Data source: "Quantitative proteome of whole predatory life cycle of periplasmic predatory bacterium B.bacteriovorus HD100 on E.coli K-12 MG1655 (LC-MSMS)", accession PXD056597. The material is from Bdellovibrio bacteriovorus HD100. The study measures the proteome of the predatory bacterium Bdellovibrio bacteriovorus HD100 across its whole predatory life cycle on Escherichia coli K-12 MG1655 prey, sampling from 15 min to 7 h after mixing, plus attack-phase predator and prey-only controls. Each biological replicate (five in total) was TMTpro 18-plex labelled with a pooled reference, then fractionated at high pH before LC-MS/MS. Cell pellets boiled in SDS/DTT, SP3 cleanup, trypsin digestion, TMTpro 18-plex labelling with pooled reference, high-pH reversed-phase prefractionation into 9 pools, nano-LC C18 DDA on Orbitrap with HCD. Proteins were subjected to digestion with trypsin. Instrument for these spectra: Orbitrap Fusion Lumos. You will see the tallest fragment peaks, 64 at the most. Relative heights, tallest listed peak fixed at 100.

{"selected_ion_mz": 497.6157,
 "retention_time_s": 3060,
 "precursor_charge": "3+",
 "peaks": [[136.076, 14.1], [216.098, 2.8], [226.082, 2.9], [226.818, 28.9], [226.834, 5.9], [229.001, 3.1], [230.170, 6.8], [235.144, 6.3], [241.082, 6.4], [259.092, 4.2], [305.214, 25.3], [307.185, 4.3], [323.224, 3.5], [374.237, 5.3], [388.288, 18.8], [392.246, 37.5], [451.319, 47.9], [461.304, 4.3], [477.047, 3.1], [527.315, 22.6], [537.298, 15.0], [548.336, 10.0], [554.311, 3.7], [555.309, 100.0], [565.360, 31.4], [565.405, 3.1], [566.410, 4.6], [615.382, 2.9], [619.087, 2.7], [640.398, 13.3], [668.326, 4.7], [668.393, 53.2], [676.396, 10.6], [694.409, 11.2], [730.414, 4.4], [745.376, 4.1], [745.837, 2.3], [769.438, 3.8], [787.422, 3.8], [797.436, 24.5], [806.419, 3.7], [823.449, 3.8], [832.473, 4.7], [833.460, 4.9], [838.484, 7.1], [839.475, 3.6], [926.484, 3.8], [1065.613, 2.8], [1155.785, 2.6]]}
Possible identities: {"[TMTpro]-SYLEENK[TMTpro]": "99%"}
Mods: a TMTpro tag on the N-terminus and a TMTpro tag on K7
Elemental formula: C54[13C]14H109N11[15N]4O21
Mass error: -1.4 ppm
Matched intensity: 74%
Bonds covered: 6 of 6
Taxon: Bdellovibrio bacteriovorus
Neutral mass: 1489.825 Da
Peak labels:
555.31 b2
668.39 b3
451.32 y1
392.25 b1
565.36 y2
305.21 tag ion
797.44 b4
527.32 a2
537.30 b2-H2O
136.08 imm Y
640.40 a3
694.41 y3
676.40 y3-H2O
548.34 y2-NH3
241.08 EE-H2O internal
259.09 EE internal
823.45 y4
769.44 a4
926.48 b5
806.42 y4-NH3